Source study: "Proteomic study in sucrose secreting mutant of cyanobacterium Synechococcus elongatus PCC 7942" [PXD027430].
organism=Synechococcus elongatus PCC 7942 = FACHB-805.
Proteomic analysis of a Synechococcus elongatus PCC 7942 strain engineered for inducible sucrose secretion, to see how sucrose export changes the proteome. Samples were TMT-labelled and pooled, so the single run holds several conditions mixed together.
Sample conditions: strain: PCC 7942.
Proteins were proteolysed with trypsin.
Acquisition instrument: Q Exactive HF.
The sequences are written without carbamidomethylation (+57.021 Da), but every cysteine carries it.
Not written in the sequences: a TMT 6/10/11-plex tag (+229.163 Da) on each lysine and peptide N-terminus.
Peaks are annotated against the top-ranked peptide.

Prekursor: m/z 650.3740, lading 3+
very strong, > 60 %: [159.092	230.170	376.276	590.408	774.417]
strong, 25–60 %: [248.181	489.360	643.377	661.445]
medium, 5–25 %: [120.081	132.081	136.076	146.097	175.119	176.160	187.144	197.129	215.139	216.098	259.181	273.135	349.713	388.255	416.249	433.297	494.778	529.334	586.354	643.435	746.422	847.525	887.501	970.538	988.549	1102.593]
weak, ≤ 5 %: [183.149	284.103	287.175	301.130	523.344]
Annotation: 376.276 (y1); 489.360 (y2); 590.408 (y3); 661.445 (y4); 847.525 (y5); 416.249 (b1); 529.334 (b2); 586.354 (b3); 643.377 (b4); 774.417 (b5); 887.501 (b6); 988.549 (b7); 1102.593 (b8); 643.435 (y4-H2O); 970.538 (b7-H2O); 388.255 (a1); 746.422 (a5); 187.144 (LT-CO internal); 197.129 (LT-H2O internal); 215.139 (LT internal); 216.098 (TN internal); 273.135 (NW-CO internal); 301.130 (NW internal); 159.092 (imm. W); 230.170 (whole tag)
Match: WLGGMLTNWATIK [99%]
Modified residues: only the fixed ones | Formula: C86[13C]8H147N19[15N]2O21S | Calculated mass: 1948.1010 Da | Mass error: -0.4 ppm | Intensity explained: 83% | Backbone bonds with an ion: 12 of 12 | Measured neutral mass: 1948.100 Da | Residues the ladder does not order: none